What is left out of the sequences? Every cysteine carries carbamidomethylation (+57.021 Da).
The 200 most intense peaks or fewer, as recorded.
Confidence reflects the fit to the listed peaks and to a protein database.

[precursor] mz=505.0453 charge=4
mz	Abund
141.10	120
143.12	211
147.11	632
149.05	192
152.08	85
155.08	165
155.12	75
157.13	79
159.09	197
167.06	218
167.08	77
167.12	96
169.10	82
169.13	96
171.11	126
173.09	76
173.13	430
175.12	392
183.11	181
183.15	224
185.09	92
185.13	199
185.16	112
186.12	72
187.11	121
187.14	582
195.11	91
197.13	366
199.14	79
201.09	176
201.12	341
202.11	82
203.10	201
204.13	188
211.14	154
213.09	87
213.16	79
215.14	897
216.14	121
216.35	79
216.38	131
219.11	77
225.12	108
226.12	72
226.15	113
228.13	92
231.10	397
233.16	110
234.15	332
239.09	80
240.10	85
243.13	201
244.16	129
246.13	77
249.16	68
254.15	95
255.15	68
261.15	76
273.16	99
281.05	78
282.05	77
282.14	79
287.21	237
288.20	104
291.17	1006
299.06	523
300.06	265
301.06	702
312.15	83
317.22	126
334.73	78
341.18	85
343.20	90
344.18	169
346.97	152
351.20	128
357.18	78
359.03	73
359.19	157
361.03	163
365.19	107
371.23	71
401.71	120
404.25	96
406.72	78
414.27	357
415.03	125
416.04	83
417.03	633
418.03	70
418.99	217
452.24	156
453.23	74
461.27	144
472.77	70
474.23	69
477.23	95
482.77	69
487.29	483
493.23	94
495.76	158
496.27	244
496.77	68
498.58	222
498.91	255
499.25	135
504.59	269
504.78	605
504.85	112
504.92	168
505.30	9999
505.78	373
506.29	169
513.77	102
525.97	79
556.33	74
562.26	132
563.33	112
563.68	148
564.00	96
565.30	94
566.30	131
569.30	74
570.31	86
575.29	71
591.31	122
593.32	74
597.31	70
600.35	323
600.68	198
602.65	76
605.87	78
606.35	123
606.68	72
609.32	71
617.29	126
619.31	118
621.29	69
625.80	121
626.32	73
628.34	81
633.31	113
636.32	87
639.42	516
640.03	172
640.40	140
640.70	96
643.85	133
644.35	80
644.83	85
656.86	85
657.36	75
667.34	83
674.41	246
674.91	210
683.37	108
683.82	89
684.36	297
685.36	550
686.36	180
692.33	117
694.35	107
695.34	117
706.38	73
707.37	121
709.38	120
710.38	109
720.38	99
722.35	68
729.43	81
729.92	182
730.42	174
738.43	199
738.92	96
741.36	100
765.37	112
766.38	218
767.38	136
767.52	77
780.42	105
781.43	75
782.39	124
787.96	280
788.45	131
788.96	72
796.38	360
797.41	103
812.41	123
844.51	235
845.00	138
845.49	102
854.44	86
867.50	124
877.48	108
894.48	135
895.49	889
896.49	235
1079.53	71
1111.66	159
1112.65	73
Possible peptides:
  VTELVQHVTGWKPKPGLK (confidence 99%)
Calculated mass: 2016.1520 Da; Mass error: +0.0 ppm; Cleavages seen: 12 of 17; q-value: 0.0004; Protein: Ubiquitin-like modifier-activating enzyme 7 (Uba7, Q9DBK7); Residues the ladder does not order: Q6-H7, T9-W11, P13-K14, G16-L17
Explained peaks: 147.11 y1, 159.09 imm(W), 173.13 a2, 183.11 b2-18, 201.12 b2, 312.15 b3-18, 317.22 y3, 344.18 int(TEL), 404.25 y11^3+, 414.27 y4, 495.76 b9-17^2+, 556.33 y10^2+, 563.33 y15^3+, 605.87 y11^2+, 606.35 y16^3+, 606.68 y16^3+ iso1, 639.42 y6, 640.03 y17^3+, 729.43 y13-18^2+, 729.92 y13-17^2+, 730.42 y13-17^2+ iso1, 738.43 y13^2+, 738.92 y13^2+ iso1, 767.52 y7, 787.96 y14^2+, 1111.66 y10

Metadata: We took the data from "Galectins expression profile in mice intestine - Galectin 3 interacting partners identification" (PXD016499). The sample was taken from Mus musculus. Sample conditions: strain: C57BL/6; material: jejunum enterocytes. Proteolysis was carried out with trypsin. Peptide fragmentation: HCD.